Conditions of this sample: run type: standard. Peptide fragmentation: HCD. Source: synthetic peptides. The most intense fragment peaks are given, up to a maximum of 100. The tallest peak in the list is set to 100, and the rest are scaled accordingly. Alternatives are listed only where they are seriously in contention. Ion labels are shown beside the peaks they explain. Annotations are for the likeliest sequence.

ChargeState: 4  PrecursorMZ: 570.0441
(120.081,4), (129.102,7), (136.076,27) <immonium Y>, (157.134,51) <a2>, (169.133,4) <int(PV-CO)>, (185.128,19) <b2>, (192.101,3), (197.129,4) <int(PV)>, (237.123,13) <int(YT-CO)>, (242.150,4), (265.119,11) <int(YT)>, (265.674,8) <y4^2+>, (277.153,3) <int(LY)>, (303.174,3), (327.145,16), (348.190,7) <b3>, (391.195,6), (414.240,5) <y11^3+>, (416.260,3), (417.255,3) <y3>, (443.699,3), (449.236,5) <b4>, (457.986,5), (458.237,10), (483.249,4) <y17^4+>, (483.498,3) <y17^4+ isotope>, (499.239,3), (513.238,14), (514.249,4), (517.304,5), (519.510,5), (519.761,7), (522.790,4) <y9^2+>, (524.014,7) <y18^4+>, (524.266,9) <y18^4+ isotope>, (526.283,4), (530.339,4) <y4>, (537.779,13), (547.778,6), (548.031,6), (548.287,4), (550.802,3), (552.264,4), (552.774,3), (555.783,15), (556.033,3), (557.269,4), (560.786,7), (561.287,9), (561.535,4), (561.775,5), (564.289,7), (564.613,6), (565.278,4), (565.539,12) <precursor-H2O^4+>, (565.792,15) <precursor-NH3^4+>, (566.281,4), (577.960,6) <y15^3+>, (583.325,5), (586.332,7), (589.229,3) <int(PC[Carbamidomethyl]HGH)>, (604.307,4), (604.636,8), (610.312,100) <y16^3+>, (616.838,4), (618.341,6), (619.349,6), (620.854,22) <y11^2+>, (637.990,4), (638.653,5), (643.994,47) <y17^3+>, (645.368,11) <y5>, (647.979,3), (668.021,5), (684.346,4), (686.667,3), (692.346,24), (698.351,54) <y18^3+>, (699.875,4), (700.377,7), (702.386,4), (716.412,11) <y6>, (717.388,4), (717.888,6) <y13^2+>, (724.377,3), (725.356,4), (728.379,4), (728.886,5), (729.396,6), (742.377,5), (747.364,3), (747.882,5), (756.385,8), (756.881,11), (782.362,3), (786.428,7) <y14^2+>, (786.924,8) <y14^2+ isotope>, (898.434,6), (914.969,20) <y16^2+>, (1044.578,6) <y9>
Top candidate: ALYTPC[Carbamidomethyl]HGHPVTNLADLKNR, 0.99
Mods: carbamidomethylation on C6 | Formula: C99H157N31O29S | Calculated monoisotopic mass: 2276.1484 Da | Precursor mass error: -0.5 ppm | Share of listed intensity explained: 57% | Cleavages seen: 12 of 19 | Measured neutral mass: 2276.147 Da